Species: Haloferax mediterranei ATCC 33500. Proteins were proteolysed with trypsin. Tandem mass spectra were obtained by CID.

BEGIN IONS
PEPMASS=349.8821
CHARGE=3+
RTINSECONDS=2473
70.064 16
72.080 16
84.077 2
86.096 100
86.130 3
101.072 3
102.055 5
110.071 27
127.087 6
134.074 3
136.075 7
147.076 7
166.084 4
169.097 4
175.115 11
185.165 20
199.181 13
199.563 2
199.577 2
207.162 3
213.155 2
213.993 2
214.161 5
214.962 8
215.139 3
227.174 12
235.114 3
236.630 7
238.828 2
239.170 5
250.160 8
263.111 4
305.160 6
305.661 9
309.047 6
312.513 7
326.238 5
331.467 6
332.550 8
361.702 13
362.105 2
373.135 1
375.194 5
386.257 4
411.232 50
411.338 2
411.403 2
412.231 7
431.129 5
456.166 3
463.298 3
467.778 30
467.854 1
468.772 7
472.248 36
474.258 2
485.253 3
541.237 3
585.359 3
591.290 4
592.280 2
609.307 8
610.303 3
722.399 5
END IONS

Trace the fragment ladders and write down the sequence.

The 3+ precursor ion, m/z 349.8821, has neutral mass 1046.624 Da.

y series, read from the C-terminus, starting from water plus a proton (19.018):
y1 175.115: +156.097 = R
y3 375.194: +200.079 = a gap that may be A + E (this step gives no order)
y4 472.248: +97.054 = P
y5 609.307: +137.059 = H
y6 722.399: +113.092 = L/I
Step from the last y ion to MH+: 325.23 = an unread stretch

The b ladder begins at 1.007 (a proton) and is read from the N-terminus:
b2 227.174: +226.167 = perhaps L/I + L/I
b3 326.238: +99.064 = V

Partial sequence: [226.167 Da]VLHP[200.079 Da]R. L is written for L/I.

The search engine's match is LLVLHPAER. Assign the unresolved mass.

LL accounts for the 226.167 gap (calc. 226.168).
AE accounts for the 200.079 gap (calc. 200.080).
Calculated mass 1046.624 Da; observed 1046.624 Da.

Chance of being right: 0.99
What each peak is:
| m/z | ion |
|---|---|
| 86.096 | L/I immonium |
| 411.232 | y7(2+) |
| 472.248 | y4 |
| 467.778 | y8(2+) |
| 110.071 | H immonium |
| 70.064 | P immonium |
| 72.080 | V immonium |
| 199.181 | a2 |
| 361.702 | y6(2+) |
| 227.174 | b2 |
| 175.115 | y1 |
| 609.307 | y5 |
| 236.630 | y4(2+) |
| 305.160 | y5(2+) |
| 326.238 | b3 |
| 722.399 | y6 |
| 375.194 | y3 |
| 102.055 | E immonium |
| 591.290 | y5-H2O |
| 169.097 | PA internal |
| 463.298 | LVLH internal |
| 592.280 | y5-NH3 |